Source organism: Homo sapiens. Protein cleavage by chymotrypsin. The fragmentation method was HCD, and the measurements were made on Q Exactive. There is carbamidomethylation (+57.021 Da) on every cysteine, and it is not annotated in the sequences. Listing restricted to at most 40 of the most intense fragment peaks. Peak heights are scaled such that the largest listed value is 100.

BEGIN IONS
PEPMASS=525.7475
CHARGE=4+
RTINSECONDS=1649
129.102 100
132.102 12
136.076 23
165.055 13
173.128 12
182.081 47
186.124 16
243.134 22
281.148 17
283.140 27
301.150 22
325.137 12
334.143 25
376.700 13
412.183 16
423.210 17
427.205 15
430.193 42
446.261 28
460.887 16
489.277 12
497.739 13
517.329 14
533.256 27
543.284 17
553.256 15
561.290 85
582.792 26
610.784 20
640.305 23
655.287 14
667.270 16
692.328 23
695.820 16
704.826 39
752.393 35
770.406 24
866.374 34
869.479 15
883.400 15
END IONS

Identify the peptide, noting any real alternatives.
ERHEDAQKAVDEMN(deam)GKEL (0.99)

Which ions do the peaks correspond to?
[(132.102, "y1"), (446.261, "y4"), (561.290, "y5"), (281.148, "y5(2+)"), (692.328, "y6"), (423.210, "b3"), (334.143, "b5(2+)"), (866.374, "b7"), (497.739, "b8(2+)"), (533.256, "b9(2+)"), (582.792, "b10(2+)"), (640.305, "b11(2+)"), (427.205, "b11(3+)"), (704.826, "b12(2+)"), (243.134, "y2-18"), (325.137, "b5-18(2+)"), (695.820, "b12-18(2+)"), (186.124, "int. GK"), (301.150, "int. N(deam)GK"), (430.193, "int. N(deam)GKE")]

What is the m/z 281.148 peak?
Peak m/z 281.148 -> y5(2+): the last 5 residues (NGKEL), charge 2+.

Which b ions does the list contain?
b3, b5, b7, b8, b9, b10, b11 and b12.